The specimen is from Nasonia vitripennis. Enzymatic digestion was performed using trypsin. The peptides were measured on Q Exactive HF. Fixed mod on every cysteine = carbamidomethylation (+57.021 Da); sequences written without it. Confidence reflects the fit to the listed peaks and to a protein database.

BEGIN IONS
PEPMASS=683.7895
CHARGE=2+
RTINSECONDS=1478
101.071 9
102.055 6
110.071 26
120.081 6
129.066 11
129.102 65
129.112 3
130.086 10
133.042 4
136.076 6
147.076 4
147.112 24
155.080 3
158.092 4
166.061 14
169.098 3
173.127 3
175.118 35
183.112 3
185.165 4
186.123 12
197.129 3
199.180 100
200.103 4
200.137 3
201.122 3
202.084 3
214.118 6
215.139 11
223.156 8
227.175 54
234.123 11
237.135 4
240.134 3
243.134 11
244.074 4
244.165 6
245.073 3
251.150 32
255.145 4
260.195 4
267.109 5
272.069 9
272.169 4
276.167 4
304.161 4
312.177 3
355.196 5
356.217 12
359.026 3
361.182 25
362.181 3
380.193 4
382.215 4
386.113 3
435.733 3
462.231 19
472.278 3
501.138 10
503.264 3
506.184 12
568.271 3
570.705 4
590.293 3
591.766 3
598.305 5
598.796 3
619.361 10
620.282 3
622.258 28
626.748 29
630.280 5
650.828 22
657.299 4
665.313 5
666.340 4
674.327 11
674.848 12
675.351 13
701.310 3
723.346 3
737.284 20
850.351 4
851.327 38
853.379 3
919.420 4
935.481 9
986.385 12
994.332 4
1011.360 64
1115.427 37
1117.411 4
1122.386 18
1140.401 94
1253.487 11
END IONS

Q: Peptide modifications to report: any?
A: No.

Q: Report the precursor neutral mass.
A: Evaluating 2 × (m/z − 1.00728) gives 1365.564 Da.

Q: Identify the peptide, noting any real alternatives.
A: LLECNDCTGER, 0.99

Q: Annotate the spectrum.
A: 102.055 (E immonium), 129.112 (R immonium), 133.042 (C(cam) immonium), 158.092 (y1-NH3), 175.118 (y1), 199.180 (a2), 215.139 (LE-CO internal), 227.175 (b2), 243.134 (LE internal), 304.161 (y2), 356.217 (b3), 361.182 (y3), 462.231 (y4), 506.184 (y8^2), 570.705 (y9^2), 622.258 (y5), 737.284 (y6), 851.327 (y7), 994.332 (y8-NH3), 1011.360 (y8), 1122.386 (y9-H2O), 1140.401 (y9), 1253.487 (y10)

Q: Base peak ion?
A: What appears at m/z 199.180 is a2, namely the first 2 residues (LL), charge 1+, minus CO.